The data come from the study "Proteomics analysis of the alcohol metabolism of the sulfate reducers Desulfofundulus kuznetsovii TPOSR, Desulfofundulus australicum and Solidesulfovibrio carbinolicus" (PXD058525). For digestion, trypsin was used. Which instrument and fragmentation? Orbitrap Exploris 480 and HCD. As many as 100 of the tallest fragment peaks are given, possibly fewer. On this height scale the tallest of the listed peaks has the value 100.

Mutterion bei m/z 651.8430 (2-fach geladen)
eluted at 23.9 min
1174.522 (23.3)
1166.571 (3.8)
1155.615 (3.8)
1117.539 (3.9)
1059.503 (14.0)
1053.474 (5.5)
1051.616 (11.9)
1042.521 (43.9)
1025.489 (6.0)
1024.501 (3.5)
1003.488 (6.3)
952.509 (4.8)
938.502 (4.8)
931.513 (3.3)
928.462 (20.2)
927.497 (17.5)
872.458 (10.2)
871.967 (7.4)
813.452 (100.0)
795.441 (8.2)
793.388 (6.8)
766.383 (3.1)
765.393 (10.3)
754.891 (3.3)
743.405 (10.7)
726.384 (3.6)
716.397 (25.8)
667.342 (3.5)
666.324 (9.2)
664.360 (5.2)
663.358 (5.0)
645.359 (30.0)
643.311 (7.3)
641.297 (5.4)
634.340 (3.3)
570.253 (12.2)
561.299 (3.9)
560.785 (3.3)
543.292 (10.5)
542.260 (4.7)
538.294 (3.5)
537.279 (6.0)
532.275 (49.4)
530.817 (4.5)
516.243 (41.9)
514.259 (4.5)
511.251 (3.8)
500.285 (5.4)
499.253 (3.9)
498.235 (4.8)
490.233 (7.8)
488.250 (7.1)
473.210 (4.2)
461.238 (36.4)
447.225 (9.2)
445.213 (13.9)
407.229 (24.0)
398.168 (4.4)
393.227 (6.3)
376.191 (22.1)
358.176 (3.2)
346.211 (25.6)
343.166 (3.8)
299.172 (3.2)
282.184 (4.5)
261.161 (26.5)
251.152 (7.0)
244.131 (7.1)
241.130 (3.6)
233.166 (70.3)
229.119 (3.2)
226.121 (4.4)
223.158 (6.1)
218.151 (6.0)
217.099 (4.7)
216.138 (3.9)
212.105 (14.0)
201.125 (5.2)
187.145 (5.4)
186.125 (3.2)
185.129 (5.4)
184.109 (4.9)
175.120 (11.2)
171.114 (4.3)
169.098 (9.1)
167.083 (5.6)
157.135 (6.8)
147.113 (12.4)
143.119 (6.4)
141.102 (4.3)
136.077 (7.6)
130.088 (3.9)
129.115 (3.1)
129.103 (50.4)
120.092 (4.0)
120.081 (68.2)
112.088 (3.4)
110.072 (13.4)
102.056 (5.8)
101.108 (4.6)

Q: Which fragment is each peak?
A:
ion	m/z
y9	813.452
a2	233.166
immonium F	120.081
y1-H2O	129.103
y6	532.275
y11	1042.521
y5	461.238
y7	645.359
b2	261.161
y8	716.397
y4	346.211
y9(2+)	407.229
b3	376.191
y10	927.497
internal NP	212.105
y1	147.113
b5-NH3	570.253
internal PA	169.098
y9-H2O	795.441
b4	490.233
y2	218.151
y11-NH3	1025.489
b6-NH3	641.297
y2-NH3	201.125
internal NP-CO	184.109
immonium K	101.108
internal PAL	282.184
internal DNPA	398.168
internal PA-CO	141.102
b4-NH3	473.210
y1-NH3	130.088
internal LDN	343.166
y12	1155.615
b3-H2O	358.176
internal LD	229.119

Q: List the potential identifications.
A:
- FLDNPALADGAAK (99%)
Probably co-isolated: LANMESLPEAAR, 2+, precursor 651.34. Ions: y1 175.120, b2 185.129, b3 299.172, y5 543.292, y7 743.405, y8 872.458, y9 1003.488, y10 1117.539